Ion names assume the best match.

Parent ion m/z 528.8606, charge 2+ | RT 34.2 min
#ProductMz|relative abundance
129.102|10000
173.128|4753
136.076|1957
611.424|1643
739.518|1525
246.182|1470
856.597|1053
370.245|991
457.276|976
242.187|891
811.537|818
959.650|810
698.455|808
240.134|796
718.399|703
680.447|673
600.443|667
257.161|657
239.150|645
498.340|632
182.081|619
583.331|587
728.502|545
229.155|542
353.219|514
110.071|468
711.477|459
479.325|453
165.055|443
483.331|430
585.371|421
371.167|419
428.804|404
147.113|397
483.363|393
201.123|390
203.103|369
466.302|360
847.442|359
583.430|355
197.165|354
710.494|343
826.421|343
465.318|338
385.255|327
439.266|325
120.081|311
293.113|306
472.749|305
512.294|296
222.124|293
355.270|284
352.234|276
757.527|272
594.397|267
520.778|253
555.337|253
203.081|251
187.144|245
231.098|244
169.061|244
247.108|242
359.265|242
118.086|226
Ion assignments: y1 118.09 | a2 173.13 | b2 201.12 | y2-NH3 229.16 | y2 246.18 | int(KIL) 355.27 | y3 359.27 | int(LKQ) 370.25 | int(KQK) 385.26 | y7^2 428.80 | b4-H2O 439.27 | b4 457.28 | int(QKIL) 483.33 | int(KILK) 483.36 | int(LKQK) 498.34 | b5 585.37 | y5 600.44 | b6-H2O 680.45 | b6 698.46 | y6-NH3 711.48 | y6 728.50 | b7 811.54 | y7 856.60
Putative IDs:
* SLKQKILKV | 0.99
Formula: C49H93N13O12 | Explained intensity: 37% | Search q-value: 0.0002 | Protein's organism: Homo sapiens | Residues the ladder does not order: S1-L2

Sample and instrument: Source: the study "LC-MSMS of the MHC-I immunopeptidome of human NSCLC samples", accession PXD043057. The sample was taken from Homo sapiens. These peptides were analyzed without prior protease digestion. Measurements were performed with orbitrap as the instrument.